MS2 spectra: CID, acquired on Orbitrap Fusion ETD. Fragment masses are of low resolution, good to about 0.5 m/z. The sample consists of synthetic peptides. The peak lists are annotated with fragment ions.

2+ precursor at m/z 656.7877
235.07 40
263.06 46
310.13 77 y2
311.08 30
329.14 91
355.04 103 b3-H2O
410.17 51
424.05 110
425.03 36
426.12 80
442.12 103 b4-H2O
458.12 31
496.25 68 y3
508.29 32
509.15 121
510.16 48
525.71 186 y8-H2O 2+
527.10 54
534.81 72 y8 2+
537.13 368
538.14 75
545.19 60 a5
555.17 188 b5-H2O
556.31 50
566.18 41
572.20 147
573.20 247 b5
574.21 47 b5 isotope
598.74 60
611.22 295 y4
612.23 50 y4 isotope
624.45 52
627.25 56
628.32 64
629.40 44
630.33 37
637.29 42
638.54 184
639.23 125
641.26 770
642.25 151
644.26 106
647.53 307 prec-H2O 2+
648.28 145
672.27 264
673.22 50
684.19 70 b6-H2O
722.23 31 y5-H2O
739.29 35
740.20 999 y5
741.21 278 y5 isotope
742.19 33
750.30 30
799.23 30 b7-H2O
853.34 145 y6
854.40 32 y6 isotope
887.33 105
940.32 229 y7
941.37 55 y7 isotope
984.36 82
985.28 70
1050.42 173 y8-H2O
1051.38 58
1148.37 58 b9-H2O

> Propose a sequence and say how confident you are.
EDQSIEDWYK, probability 99%